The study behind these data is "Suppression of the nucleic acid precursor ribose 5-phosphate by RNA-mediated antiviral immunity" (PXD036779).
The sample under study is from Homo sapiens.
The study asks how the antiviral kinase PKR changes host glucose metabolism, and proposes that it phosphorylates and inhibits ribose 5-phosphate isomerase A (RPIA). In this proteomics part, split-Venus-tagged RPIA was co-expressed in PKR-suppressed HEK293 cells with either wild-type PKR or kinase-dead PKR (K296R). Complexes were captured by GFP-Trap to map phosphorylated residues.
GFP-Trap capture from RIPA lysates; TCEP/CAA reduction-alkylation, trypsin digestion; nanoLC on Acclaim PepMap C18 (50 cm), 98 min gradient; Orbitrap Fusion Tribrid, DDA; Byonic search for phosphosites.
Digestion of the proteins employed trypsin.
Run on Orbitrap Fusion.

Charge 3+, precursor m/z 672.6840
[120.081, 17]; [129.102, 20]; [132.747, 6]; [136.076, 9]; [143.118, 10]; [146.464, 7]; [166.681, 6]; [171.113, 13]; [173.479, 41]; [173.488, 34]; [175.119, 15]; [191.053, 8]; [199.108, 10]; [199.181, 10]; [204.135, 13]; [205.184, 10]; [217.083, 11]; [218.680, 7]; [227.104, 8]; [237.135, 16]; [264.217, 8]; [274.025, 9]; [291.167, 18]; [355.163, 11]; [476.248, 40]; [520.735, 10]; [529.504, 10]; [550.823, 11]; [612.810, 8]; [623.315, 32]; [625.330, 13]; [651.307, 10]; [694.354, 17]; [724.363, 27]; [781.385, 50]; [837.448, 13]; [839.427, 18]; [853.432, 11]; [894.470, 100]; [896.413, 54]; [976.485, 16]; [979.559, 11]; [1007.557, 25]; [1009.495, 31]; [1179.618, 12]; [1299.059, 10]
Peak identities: {"894.470": "b9", "896.413": "y9", "781.385": "y8", "476.248": "y5", "623.315": "y6", "1009.495": "y10", "724.363": "b7", "1007.557": "b10", "129.102": "y1-H2O", "291.167": "y3", "694.354": "y7", "120.081": "Imm-F", "237.135": "b2", "204.135": "y2", "171.113": "internal-LG", "837.448": "b8", "979.559": "a10", "143.118": "internal-LG-CO"}
Leading candidate: VHLSTGELGIIDSAFGQSGK [99%]
Elemental formula: C88H142N24O30; Explained intensity: 60%; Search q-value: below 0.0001; Source protein: Selenocysteine-specific elongation factor (EEFSEC, P57772); Protein positions: 508-527; Measured neutral mass: 2015.030 Da; Order not fixed by the main ion series: V1-H2, L3-E7, G16-Q17, G19-K20